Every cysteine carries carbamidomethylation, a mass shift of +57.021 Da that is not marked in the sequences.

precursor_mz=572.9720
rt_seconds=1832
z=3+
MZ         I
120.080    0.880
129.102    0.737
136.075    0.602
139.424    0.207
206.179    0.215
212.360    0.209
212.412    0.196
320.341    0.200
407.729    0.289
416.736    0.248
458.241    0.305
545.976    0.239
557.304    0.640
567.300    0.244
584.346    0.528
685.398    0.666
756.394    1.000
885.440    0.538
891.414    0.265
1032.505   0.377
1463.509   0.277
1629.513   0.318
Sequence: TRAEVKFEGDT[Dehydrated]LVNR
Estimated confidence: very low, 35%
Other candidates: other (moderate, 65%)
Assigned peaks:
756.394  y7
120.080  immonium F
685.398  b6
557.304  b5
885.440  y8
584.346  y5
1032.505  y9
458.241  b4
407.729  b7-H2O++
416.736  b7++
567.300  prec-NH3+++

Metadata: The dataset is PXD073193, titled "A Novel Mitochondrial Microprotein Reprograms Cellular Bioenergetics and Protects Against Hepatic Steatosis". Sample species: Homo sapiens. Sample details: extract: immunoprecipitate, in-gel tryptic digest. Enzymatic digestion was performed using trypsin. Fragmentation by HCD; spectra measured on Orbitrap Exploris 480.